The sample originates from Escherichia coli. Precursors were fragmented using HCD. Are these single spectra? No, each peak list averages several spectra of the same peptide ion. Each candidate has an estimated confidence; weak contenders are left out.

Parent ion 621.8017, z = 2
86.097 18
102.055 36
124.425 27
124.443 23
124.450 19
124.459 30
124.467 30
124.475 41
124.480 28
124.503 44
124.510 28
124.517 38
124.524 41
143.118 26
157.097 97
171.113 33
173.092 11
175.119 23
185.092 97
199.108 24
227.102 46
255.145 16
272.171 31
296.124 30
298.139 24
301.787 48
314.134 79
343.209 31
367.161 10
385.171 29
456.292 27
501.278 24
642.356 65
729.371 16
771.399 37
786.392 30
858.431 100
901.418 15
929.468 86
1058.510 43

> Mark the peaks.
- 175.119: y1
- 272.171: y2
- 343.209: y3
- 456.292: y4
- 642.356: y6
- 771.399: y7
- 858.431: y8
- 929.468: y9
- 1058.510: y10
- 185.092: b2
- 314.134: b3
- 385.171: b4
- 255.145: y2-NH3
- 296.124: b3-H2O
- 367.161: b4-H2O
- 157.097: a2
- 199.108: PE-CO internal
- 227.102: PE internal
- 298.139: PEA internal
- 86.097: immonium L/I
- 102.055: immonium E

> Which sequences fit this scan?
- SPEASEGEIAPR (99%)

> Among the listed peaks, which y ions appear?
y1, y2, y3, y4, y6, y7, y8, y9 and y10.

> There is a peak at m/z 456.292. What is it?
At m/z 456.292: y4, corresponding to the last 4 residues (IAPR), charge 1+.

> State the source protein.
Uncharacterized protein YpfG (ypfG, P76559), residues 77 to 88.

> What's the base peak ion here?
m/z 858.431 is assigned as y8, that is, the last 8 residues (SEGEIAPR), charge 1+.